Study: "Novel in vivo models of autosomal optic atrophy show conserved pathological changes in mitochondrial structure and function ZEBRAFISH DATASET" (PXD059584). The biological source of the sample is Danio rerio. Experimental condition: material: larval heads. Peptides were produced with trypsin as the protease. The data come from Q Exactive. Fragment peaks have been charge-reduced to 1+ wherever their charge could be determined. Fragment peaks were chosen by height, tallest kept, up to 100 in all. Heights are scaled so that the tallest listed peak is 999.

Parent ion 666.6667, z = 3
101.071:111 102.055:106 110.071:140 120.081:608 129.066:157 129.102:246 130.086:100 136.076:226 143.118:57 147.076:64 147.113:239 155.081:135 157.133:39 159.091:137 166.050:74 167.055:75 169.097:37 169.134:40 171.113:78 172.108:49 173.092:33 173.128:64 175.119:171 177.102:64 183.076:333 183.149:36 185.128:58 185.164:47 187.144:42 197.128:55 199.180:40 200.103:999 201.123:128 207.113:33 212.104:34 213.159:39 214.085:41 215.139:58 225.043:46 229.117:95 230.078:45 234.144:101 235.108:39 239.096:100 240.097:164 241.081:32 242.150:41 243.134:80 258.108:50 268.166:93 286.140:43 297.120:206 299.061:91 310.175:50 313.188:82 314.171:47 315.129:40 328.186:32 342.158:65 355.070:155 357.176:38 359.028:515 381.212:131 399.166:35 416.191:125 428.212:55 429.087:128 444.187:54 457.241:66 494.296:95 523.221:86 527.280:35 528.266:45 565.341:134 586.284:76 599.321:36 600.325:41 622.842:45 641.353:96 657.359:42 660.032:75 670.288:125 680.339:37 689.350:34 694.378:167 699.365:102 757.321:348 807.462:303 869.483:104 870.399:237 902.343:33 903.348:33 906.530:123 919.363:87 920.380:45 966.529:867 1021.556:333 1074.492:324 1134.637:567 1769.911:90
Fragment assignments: y8 966.529, Imm-F 120.081, y1-H2O 129.102, y1 147.113, Imm-Y 136.076, Imm-Q 101.071, Imm-E 102.055, y7 869.483, y5 699.365, y1-NH3 130.086, int. LPG 268.166, b8 919.363, b2 171.113, y4 586.284, y3 457.241, y2-NH3++ 147.076, a2 143.118, y2 310.175, b3 286.140, int. PGLLEF 657.359, b8-NH3 iso1 903.348, b8-NH3 902.343
Proposed sequence: IGDQEFDNLPGLLEFYK
Probability correct: 0.99
Precursor error: +0.0 ppm | Intensity explained: 27% | Bond coverage: 10 of 16 | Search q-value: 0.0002 | Species: Danio rerio | Neutral mass: 1996.978 Da | Residues whose order the peaks leave open: I1-G2, Q4-N8, G11-L12